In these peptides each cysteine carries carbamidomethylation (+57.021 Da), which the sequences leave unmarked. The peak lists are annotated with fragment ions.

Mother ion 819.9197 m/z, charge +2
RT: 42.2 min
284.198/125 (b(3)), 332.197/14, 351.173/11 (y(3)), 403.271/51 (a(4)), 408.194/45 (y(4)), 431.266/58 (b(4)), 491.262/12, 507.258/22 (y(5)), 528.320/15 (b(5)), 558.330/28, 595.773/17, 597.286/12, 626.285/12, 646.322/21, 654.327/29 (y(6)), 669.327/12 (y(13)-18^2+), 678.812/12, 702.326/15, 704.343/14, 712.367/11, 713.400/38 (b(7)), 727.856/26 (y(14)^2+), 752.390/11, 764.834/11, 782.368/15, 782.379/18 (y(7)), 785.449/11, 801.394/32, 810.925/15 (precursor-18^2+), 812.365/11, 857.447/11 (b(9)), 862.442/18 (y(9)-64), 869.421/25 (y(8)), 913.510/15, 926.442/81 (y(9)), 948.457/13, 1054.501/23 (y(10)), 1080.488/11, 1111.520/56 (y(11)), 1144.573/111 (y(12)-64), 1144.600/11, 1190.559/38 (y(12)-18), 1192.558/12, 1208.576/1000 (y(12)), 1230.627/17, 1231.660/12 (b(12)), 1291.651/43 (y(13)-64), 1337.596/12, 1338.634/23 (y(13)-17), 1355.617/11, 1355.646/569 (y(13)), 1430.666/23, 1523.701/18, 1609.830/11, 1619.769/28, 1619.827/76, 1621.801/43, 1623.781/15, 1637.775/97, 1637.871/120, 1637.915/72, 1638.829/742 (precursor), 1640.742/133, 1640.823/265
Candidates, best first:
  ALVFPGQGSQFVGM[Oxidation]GK (99%)
Mods: oxidation on M14; Molecular formula: C74H115N19O21S; Matched intensity: 72%; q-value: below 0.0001; Source protein: Malonyl CoA-acyl carrier protein transacylase (fabD, A0A3M7TD08); Location: 3-18; Species: Chryseobacterium nematophagum; Residues the ladder does not order: A1-L2, M14-K16

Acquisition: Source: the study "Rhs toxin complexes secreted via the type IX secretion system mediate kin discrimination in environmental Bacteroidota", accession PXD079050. Organism(s): Chryseobacterium nematophagum. Sample conditions: material: culture supernatant (secreted proteins); time: overnight culture; extract: TCA precipitation. The proteins had been digested by trypsin. Measurements were performed with timsTOF HT as the instrument.